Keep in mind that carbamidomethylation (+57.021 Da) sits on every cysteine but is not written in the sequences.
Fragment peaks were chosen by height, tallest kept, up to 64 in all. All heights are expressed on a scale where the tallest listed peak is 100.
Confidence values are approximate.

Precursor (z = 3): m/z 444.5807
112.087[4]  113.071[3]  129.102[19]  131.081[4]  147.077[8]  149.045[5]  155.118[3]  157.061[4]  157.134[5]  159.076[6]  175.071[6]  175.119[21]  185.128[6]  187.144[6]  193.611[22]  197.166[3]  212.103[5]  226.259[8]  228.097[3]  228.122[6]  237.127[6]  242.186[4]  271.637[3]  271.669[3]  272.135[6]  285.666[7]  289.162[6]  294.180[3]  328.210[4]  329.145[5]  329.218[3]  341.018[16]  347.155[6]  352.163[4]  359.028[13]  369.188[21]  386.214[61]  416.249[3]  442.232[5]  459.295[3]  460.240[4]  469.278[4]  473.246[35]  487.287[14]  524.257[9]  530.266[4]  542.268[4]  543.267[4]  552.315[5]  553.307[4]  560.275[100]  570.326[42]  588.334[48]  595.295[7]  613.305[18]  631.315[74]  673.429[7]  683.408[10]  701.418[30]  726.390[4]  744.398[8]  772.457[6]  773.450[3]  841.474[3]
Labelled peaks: 112.087 [immonium R-NH3] | 131.081 [internal SA-CO] | 147.077 [internal SS-CO] | 157.061 [internal SS-H2O] | 157.134 [internal LA-CO] | 159.076 [internal SA] | 175.071 [internal SS] | 175.119 [y1+] | 185.128 [internal LA] | 193.611 [y3++] | 212.103 [internal PN] | 228.122 [y4-H2O++] | 237.127 [y4++] | 242.186 [b2+] | 271.637 [y5-H2O++] | 272.135 [y2-NH3+] | 285.666 [b6-H2O++] | 289.162 [y2+] | 329.218 [b3+] | 347.155 [internal SSAT] | 369.188 [y3-NH3+] | 386.214 [y3+] | 416.249 [b4+] | 459.295 [a5+] | 469.278 [b5-H2O+] | 473.246 [y4+] | 487.287 [b5+] | 542.268 [y5-H2O+] | 560.275 [y5+] | 570.326 [b6-H2O+] | 588.334 [b6+] | 613.305 [y6-H2O+] | 631.315 [y6+] | 683.408 [b7-H2O+] | 701.418 [b7+] | 726.390 [y7-H2O+] | 744.398 [y7+] | 772.457 [b8+] | 841.474 [b9-H2O+]
Call: KLSSATLASSPNR (0.99)
Modified residues: none; Chemical formula: C55H98N18O20; Theoretical neutral mass: 1330.7205 Da; Mass error: -0.2 ppm; Intensity explained: 81%; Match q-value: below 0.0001; Measured neutral mass: 1330.720 Da; Order not shown by the fragments: K1-L2

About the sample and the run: Digestion enzyme: trypsin. MS instrument: Orbitrap Exploris 480.